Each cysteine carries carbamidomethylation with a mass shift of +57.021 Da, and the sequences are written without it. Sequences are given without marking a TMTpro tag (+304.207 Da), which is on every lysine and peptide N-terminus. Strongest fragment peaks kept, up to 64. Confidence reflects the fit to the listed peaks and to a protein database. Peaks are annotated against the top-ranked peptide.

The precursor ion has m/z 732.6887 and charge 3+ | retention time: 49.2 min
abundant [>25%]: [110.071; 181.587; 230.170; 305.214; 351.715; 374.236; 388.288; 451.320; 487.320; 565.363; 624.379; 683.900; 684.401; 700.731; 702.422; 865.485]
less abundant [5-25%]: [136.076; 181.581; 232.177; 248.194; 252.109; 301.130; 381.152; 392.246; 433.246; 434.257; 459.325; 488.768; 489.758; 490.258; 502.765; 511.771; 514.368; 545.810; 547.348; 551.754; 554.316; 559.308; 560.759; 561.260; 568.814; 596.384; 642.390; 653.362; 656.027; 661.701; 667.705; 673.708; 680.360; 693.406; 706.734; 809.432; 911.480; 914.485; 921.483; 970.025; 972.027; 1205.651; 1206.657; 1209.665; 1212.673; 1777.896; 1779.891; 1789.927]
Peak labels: 451.320 [y1]; 565.363 [y2]; 702.422 [y3]; 351.715 [y3^2]; 865.485 [y4]; 433.246 [y4^2]; 1206.657 [y7]; 392.246 [b1]; 642.390 [b3]; 487.320 [b2-18]; 624.379 [b3-18]; 560.759 [b7-98^2]; 110.071 [imm. H]; 136.076 [imm. Y]; 305.214 [whole tag]; 561.260 [b7-98^2 13C]
Putative IDs: {"SIHT[+79.9663]S[+79.9663]NNIYHNK": 0.70, "S[+79.9663]IHTS[+79.9663]NNIYHNK": 0.20, "S[+79.9663]IHT[+79.9663]SNNIYHNK": 0.10}
Neutral mass: 2195.044 Da

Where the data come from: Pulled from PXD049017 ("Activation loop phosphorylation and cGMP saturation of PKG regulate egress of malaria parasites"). The sample material stems from Plasmodium falciparum 3D7. The proteins were cleaved with trypsin. Setup: Orbitrap Eclipse, HCD.